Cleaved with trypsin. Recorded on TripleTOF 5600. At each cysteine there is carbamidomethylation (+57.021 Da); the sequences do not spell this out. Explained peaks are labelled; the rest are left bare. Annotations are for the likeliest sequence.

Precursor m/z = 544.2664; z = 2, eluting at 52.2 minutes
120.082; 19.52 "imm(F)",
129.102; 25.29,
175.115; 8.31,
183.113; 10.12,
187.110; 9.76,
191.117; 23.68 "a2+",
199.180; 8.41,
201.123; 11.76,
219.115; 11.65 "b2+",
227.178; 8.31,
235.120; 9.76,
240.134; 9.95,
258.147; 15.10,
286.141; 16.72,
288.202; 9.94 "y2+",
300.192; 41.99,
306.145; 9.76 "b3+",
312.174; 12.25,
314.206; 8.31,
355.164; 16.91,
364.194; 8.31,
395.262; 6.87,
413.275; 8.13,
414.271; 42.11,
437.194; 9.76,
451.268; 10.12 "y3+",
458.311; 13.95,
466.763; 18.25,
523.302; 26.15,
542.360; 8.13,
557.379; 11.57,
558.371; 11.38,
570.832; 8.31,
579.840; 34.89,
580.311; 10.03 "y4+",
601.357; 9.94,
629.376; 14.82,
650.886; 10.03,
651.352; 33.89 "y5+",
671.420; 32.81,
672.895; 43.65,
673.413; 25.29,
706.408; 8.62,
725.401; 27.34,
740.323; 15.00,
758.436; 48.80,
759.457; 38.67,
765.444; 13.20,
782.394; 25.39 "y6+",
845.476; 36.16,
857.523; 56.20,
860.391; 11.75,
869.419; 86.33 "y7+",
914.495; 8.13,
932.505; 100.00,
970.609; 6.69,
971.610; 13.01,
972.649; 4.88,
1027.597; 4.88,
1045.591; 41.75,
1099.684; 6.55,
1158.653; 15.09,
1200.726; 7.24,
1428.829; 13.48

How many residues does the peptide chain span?
Residues: 9.

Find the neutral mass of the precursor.
1086.518 Da; that is (m/z − 1.00728) times 2.

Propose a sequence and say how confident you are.
AFSMAEYLR (prob. 0.99)

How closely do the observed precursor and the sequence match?
The computed m/z is 544.2657; the error is therefore +1.3 ppm.

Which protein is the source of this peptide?
Profilin (LOC109068087, A0A9Q9VYM5), residues 127 to 135; number of other genes with the same peptide: 2.

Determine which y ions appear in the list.
y2, y3, y4, y5, y6 and y7.